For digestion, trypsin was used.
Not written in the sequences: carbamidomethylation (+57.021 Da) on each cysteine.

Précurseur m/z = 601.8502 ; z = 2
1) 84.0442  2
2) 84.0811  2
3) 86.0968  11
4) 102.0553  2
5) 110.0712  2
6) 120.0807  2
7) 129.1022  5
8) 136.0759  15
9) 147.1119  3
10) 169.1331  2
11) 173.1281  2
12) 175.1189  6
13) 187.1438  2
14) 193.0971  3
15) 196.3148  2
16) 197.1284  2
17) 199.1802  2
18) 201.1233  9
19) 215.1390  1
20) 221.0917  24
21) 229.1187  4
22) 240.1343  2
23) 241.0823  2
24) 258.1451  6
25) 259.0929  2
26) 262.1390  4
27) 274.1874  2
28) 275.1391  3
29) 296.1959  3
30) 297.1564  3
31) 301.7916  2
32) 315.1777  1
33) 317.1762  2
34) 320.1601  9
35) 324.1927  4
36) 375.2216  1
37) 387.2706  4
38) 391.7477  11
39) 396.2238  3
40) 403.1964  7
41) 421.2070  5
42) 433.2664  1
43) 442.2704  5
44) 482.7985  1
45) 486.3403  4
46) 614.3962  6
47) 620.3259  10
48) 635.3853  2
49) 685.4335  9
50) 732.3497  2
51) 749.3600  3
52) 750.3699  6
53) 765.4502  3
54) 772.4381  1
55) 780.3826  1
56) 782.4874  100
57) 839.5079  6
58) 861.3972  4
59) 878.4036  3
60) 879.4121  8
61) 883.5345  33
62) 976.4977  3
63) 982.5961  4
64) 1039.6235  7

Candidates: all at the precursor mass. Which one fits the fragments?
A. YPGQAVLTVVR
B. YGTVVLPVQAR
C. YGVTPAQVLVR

C, i.e. YGVTPAQVLVR. Matches among the b and y ions: 3 for A, 7 for B and 15 for C.

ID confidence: secure
Annotation: 175.1189: y1, 274.1874: y2, 387.2706: y3, 486.3403: y4, 614.3962: y5, 685.4335: y6, 782.4874: y7, 391.7477: y7 2+, 883.5345: y8, 442.2704: y8 2+, 982.5961: y9, 1039.6235: y10, 221.0917: b2, 320.1601: b3, 421.2070: b4, 433.2664: y8-H2O 2+, 482.7985: y9-H2O 2+, 403.1964: b4-H2O, 193.0971: a2, 173.1281: internal VT-CO, 201.1233: internal VT, 240.1343: internal GVT-H2O, 258.1451: internal GVT, 297.1564: internal PAQ, 396.2238: internal PAQV, 84.0442: immonium Q-NH3, 86.0968: immonium L/I, 136.0759: immonium Y